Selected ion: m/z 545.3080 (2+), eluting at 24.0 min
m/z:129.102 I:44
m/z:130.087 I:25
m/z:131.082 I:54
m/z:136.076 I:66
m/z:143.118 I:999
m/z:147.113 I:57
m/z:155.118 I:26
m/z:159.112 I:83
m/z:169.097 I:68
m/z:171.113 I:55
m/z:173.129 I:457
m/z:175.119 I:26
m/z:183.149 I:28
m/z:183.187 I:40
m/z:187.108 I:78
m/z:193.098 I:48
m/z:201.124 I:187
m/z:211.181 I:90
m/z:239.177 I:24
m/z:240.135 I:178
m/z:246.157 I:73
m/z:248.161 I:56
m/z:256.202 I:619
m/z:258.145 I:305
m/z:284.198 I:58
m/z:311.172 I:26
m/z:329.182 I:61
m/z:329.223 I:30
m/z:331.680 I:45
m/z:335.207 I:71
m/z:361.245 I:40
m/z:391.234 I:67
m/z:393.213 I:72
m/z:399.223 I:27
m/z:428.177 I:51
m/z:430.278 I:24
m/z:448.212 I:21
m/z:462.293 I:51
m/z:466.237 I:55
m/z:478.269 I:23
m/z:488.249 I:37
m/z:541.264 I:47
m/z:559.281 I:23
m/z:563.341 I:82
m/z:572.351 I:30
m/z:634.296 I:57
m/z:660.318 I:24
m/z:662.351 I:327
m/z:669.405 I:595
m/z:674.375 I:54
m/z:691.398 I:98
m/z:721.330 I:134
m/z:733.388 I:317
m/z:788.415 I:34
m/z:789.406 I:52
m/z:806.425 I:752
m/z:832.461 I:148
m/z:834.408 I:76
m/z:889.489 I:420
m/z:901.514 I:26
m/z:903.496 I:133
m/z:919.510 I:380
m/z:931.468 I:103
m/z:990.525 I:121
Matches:
- TVGYPAAIAAR: 0.99
Chemical formula: C49H80N14O14 | Error: +3.3 ppm | Bond coverage: 7 of 10 | Neutral mass: 1088.601 Da | Order taken from the database: T1-V2, I8-A9
Ion assignments: immonium Y 136.076; a2 173.129; y1 175.119; b2 201.124; b3-H2O 240.135; y2 246.157; b3 258.145; y7++ 335.207; y4 430.278; y6 572.351; y7 669.405; y8 832.461; y9 889.489

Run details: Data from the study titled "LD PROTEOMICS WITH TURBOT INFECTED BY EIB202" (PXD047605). Sample: Scophthalmus maximus. Conditions of this sample: material: liver lipid droplets; time: 48 hours post-injection; treatment: PBS injection (control). For digestion, trypsin was used. Measured on Q Exactive HF (HCD).